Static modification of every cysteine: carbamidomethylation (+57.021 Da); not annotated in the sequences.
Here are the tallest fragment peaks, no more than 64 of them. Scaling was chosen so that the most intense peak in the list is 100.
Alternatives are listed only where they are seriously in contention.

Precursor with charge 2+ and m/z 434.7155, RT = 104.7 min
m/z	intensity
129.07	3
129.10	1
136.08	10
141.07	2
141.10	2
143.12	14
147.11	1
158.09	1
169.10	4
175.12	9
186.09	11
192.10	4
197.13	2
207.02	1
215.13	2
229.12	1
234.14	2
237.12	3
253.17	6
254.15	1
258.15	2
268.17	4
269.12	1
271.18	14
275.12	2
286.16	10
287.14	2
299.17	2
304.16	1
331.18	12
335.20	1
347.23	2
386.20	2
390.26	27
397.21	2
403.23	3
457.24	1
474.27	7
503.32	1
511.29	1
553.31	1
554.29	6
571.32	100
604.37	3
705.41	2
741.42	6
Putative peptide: LCVDYAK
Confidence in the match: 60%
Precursor neutral mass: 867.416 Da
Fragment ions:
* 147.11 = y1
* 129.10 = y1-H2O
* 136.08 = immonium Y
Probable second peptide in the scan: GAGIPAVER, charge 2, m/z 435.25; its peaks: b2 129.07, y1 175.12, b3 186.09, b4 299.17, y2 304.16, y3 403.23, y4 474.27, y5 571.32, y7 741.42

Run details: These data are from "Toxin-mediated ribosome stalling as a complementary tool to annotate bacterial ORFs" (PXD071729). The sample is from Mycobacterium tuberculosis H37Rv. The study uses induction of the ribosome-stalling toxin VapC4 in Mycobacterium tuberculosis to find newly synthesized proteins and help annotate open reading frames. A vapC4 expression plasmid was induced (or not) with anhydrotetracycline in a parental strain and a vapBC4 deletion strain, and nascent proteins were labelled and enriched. Protein digestion was performed with trypsin. For these measurements the instrument was Orbitrap Eclipse.